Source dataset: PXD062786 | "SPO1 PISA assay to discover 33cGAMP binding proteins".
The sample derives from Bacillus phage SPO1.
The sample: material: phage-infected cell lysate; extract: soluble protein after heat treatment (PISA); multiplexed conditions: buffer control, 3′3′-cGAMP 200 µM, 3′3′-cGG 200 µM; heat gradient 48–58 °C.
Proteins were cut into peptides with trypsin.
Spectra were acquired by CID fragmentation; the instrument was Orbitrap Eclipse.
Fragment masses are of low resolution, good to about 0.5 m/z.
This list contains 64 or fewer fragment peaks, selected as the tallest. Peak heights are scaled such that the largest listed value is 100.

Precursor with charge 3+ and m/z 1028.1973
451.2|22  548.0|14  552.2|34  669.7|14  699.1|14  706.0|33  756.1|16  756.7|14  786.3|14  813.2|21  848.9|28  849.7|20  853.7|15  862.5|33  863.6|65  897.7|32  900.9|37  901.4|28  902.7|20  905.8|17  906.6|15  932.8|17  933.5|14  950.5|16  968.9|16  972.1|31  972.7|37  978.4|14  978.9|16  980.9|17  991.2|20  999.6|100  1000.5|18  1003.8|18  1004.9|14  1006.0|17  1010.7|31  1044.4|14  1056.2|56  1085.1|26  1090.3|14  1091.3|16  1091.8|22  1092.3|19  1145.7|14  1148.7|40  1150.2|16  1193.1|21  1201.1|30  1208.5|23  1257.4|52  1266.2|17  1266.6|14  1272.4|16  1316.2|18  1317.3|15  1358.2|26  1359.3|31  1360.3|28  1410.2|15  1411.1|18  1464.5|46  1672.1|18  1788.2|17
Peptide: (tmtpro)-LDHPDNVSIDTGGVSADIADSFTK(tmtpro)
ID confidence: 99%
Formula: C121[13C]14H214N30[15N]4O47
Monoisotopic mass: 3081.5752 Da
Precursor mass error: -1.7 ppm
Intensity explained: 34%
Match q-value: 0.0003
Observed mass: 3081.570 Da
Order taken from the database: L1-N6, V7-D10, T11-G13, S15-D17
Peaks accounted for:
ion	m/z
b17++	999.6
b18++	1056.2
b20++	1148.7
y6	972.7
y2	552.2
b10++	706.0
b14++	862.5
y5	901.4
y1	451.2
b21++	1193.1
b13++	813.2
b22++	1266.2
b16-H2O++	932.8
b19++	1091.3
y4 or y13++	786.3
y18++	1044.4
b6-H2O	978.4
y3	699.1